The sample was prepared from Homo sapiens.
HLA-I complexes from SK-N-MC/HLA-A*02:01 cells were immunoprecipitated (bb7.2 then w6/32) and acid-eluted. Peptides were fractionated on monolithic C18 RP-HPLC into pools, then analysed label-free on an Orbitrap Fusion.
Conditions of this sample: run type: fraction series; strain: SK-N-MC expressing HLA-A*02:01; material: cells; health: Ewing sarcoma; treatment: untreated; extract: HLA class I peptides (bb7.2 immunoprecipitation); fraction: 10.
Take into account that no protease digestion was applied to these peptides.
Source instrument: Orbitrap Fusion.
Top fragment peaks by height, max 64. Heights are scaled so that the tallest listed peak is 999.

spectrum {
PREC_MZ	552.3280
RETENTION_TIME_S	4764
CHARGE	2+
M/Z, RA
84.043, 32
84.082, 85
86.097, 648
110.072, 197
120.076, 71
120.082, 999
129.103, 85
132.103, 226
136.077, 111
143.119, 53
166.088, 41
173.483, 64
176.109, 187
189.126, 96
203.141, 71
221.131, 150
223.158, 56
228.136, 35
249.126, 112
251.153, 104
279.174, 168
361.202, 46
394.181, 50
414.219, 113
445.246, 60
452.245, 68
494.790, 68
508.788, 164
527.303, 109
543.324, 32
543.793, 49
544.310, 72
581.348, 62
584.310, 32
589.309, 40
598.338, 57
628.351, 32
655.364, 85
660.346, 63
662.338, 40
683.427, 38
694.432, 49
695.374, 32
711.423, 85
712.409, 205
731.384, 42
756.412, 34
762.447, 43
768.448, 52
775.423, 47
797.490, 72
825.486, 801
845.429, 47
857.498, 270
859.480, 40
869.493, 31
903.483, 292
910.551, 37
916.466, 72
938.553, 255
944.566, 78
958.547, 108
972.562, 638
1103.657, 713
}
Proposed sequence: KLDQINLFL
Assignment confidence: toss-up
Alternatives: KIINGGELFL [long shot]
More than one peptide fits the precursor and some of the fragments.
Measured neutral mass: 1102.641 Da
What each peak is (best match): {"immonium K-NH3": 84.08, "immonium L/I": 86.10, "immonium F": 120.08, "y1": 132.10, "int. IN": 228.14, "y2": 279.17, "precursor-H2O^2": 543.32, "b6-NH3": 695.37, "b6": 712.41, "b7": 825.49, "a8": 944.57, "y8-NH3": 958.55, "b8": 972.56, "precursor": 1103.66}